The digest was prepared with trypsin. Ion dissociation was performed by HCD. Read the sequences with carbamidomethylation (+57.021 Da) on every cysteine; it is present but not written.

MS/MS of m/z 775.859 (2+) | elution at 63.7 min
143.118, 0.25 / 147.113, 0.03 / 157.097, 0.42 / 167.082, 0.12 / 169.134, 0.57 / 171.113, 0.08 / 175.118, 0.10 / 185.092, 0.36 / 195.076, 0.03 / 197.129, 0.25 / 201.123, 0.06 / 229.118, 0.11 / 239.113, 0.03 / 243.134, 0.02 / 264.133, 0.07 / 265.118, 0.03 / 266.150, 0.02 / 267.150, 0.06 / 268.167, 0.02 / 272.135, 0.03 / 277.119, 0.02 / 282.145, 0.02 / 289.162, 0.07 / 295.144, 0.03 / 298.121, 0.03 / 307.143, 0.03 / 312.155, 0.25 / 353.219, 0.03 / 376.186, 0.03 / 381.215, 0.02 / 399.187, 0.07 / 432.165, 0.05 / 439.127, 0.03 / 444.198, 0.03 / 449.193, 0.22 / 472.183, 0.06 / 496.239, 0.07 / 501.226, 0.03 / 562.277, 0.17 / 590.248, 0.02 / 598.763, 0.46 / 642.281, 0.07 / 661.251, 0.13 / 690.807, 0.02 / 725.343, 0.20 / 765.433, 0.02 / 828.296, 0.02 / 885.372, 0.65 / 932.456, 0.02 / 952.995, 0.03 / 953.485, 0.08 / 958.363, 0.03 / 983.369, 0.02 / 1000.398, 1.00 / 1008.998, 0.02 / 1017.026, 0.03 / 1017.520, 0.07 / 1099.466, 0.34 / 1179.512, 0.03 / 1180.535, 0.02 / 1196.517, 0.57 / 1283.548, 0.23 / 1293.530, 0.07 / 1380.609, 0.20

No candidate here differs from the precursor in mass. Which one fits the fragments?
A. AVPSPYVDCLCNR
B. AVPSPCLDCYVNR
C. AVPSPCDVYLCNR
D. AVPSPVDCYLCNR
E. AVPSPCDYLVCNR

Answer: D
b and y ions matched: 13 for A, 11 for B, 14 for C, 16 for D and 12 for E.

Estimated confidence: confident, 99%
Ions assigned:
* 143.118 = a2
* 157.097 = int(PS-CO)
* 167.082 = int(PS-H2O)
* 169.134 = int(VP-CO)
* 171.113 = b2
* 175.118 = y1
* 185.092 = int(PS)
* 197.129 = int(VP)
* 264.133 = int(PSP-H2O)
* 268.167 = b3
* 272.135 = y2-NH3
* 282.145 = int(PSP)
* 289.162 = y2
* 312.155 = int(PVD)
* 381.215 = int(VPSP)
* 399.187 = int(SPVD)
* 432.165 = y3-NH3
* 439.127 = int(DCY)
* 449.193 = y3
* 472.183 = int(PVDC)
* 496.239 = int(PSPVD)
* 562.277 = y4
* 590.248 = y9-NH3++
* 598.763 = y9++
* 642.281 = y10++
* 690.807 = y11++
* 725.343 = y5
* 885.372 = y6
* 983.369 = y7-NH3
* 1000.398 = y7
* 1099.466 = y8
* 1196.517 = y9
* 1283.548 = y10
* 1380.609 = y11